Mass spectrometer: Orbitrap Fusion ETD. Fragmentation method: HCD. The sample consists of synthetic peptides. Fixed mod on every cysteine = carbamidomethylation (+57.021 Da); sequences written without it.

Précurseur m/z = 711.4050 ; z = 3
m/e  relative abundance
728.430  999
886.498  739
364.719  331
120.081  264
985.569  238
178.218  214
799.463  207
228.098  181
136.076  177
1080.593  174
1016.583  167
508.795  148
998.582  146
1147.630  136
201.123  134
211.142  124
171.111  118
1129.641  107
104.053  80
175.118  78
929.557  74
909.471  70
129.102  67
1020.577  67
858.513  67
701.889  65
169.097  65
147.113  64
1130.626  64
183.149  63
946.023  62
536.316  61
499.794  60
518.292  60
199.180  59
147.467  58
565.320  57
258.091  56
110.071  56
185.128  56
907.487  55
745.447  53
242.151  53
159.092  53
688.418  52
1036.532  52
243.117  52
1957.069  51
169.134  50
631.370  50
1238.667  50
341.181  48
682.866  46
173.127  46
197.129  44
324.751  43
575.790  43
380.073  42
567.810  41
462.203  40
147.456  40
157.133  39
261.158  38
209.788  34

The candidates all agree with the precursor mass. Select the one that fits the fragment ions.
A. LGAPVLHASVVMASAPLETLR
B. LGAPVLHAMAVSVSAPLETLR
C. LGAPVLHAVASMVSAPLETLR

C. b and y ions that find a matching peak: 11 for A, 13 for B and 17 for C.

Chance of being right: 99%
Assignments:
- y6, 728.430
- y8, 886.498
- y6^2+, 364.719
- y9, 985.569
- y7, 799.463
- b11, 1016.583
- b11^2+, 508.795
- b11-H2O, 998.582
- b12, 1147.630
- PL internal, 211.142
- b2, 171.111
- immonium M, 104.053
- y1, 175.118
- b10, 929.557
- b9, 858.513
- AP internal, 169.097
- PL-CO internal, 183.149
- y18^2+, 946.023
- b11-H2O^2+, 499.794
- y4, 518.292
- b12-H2O^2+, 565.320
- immonium H, 110.071
- b3, 242.151
- b7, 688.418
- PV-CO internal, 169.134
- y5, 631.370
- PV internal, 197.129